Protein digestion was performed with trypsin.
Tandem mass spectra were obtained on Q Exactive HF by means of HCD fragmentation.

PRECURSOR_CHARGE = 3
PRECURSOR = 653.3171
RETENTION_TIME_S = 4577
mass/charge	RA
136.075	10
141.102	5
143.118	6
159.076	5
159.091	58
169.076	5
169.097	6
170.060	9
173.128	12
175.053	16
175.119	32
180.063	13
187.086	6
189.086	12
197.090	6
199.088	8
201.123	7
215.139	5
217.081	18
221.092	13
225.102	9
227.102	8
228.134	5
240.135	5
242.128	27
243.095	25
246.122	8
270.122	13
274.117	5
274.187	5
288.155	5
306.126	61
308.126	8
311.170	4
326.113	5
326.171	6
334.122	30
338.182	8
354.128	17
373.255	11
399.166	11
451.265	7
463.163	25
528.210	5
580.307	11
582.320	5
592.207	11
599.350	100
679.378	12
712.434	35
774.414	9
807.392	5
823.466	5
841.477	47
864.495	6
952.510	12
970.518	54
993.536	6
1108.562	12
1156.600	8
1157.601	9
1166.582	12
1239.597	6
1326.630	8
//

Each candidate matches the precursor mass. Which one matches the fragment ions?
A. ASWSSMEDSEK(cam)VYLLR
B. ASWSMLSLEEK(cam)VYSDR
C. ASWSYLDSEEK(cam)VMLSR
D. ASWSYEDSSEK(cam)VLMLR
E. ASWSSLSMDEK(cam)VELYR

E. The number of matched b and y ions is 3 for A, 3 for B, 3 for C, 3 for D and 12 for E.

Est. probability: 0.90
Identified fragments: imm. Y (136.075), b2 (159.076), imm. W (159.091), y1 (175.119), y2 (338.182), y3 (451.265), y4 (580.307), y5 (679.378), y13^2 (807.392), y6 (864.495), y7 (993.536), y8 (1108.562), y9 (1239.597), y10 (1326.630)